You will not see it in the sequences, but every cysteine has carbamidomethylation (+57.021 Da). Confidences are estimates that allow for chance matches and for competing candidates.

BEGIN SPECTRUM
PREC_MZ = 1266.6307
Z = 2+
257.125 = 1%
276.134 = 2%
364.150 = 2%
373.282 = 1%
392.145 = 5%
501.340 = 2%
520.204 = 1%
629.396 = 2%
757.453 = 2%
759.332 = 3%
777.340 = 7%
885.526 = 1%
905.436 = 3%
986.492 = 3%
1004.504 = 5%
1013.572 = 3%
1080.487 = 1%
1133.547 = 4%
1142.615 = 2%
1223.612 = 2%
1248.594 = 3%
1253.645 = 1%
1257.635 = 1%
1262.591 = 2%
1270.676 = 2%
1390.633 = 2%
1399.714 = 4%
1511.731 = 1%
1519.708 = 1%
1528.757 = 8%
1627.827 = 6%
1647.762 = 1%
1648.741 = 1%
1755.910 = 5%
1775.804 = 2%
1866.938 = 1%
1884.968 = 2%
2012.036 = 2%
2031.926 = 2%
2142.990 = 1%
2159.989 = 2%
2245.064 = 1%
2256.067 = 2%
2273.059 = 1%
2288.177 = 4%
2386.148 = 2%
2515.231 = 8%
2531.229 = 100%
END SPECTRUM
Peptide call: [Acetyl]-SDFQKEKVEEQEQQQQQIIK - 99%
Mods: acetylation on the N-terminus
Calculated mass: 2531.2504 Da
Precursor error: -1.4 ppm
Intensity explained: 45%
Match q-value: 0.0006
From protein: Small ribosomal subunit protein uS10 (RPS20, P38701)
Protein's organism: Saccharomyces cerevisiae
Peak annotations: 257.125: QQ internal, 276.134: FQ internal, 364.150: a3, 373.282: y3, 392.145: b3, 501.340: y4, 520.204: b4, 629.396: y5, 757.453: y6, 759.332: b6-H2O, 777.340: b6, 905.436: b7, 986.492: b8-H2O, 1004.504: b8, 1013.572: y8, 1080.487: b17²⁺, 1133.547: b9, 1142.615: y9, 1253.645: y10-NH3, 1257.635: precursor-H2O²⁺, 1262.591: b10, 1270.676: y10, 1390.633: b11, 1399.714: y11, 1511.731: y12-NH3, 1528.757: y12, 1627.827: y13, 1647.762: b13, 1755.910: y14, 1775.804: b14, 1866.938: y15-H2O, 1884.968: y15, 2031.926: b16, 2159.989: b17, 2245.064: a18, 2273.059: b18, 2288.177: y18, 2386.148: b19

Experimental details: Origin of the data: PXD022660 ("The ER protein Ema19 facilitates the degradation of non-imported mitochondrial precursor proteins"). The study covers Chlamydomonas reinhardtii and Saccharomyces cerevisiae. The sample: material: cell lysate; medium: full medium with 2% glucose; extract: GFP-Trap co-immunoprecipitation, on-bead tryptic digest. Proteins were subjected to digestion with trypsin. Acquisition was done on Q Exactive HF. Processing: isotope clusters collapsed and converted to charge 1; other peaks left as measured.